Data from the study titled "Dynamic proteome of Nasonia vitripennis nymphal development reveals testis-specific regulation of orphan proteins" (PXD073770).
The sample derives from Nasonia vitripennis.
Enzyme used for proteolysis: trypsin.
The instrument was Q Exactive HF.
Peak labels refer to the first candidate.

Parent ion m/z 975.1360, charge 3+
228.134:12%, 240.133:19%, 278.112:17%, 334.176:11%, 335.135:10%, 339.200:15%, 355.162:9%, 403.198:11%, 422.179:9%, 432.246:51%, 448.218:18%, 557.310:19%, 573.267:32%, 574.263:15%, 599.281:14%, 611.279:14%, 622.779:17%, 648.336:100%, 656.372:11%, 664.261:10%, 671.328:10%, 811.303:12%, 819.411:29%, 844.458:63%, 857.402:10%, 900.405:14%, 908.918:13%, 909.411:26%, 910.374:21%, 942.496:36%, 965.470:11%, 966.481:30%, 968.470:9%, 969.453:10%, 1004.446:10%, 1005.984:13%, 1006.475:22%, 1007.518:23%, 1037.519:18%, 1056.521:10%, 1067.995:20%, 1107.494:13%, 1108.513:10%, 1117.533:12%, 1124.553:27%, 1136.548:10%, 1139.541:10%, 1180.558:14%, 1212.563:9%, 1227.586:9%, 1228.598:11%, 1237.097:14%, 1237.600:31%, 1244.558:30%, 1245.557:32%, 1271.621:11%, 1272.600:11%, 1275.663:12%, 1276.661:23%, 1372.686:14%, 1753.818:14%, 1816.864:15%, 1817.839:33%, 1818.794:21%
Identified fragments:
mz,ion
228.134,b2+
422.179,y3+
819.411,y7+
900.405,b15++
966.481,y8+
969.453,precursor-NH3+++
1037.519,y9+
1124.553,y10+
1271.621,y11+
1372.686,b12-CH4SO+
Putative peptide: NLDKNIDNKAM(ox)YDTFSAFGNILSC(cam)R, fairly confident, 90%
Modified residues: oxidation on M11 and carbamidomethylation on C24
Chemical formula: C125H195N35O42S2
Precursor error: +7.6 ppm
Share of listed intensity explained: 14%
From protein: Polyadenylate-binding protein (100113726, A0A7M7J6Q0)
Neutral mass: 2922.386 Da
Stretches of unproven order: N1-L2, D3-T14, G19-L22, S23-R25